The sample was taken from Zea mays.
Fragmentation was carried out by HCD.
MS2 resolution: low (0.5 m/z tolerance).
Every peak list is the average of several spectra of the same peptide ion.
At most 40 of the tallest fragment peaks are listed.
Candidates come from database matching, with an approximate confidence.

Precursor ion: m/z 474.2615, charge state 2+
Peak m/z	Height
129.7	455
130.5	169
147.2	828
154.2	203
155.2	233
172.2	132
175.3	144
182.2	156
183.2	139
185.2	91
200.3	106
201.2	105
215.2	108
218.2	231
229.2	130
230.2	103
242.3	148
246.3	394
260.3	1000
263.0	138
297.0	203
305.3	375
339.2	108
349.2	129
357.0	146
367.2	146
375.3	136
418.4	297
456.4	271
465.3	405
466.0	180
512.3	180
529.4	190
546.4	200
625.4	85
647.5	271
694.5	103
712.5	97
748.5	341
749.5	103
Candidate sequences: {"QATTQLSAK": "99%"}
Elemental formula: C39H70N12O15
Theoretical neutral mass: 946.5084 Da
Taxon: Zea mays
Residues whose order the peaks leave open: Q1-A2
Peak assignments: 147.2 (y1); 218.2 (y2); 305.3 (y3); 418.4 (y4); 546.4 (y5); 647.5 (y6); 748.5 (y7); 529.4 (y5-17); 182.2 (b2-18); 512.3 (b5-18); 625.4 (b6-18); 712.5 (b7-18); 172.2 (a2); 200.3 (b2 or y2-18); 465.3 (parent-18^2); 749.5 (y7 M+1)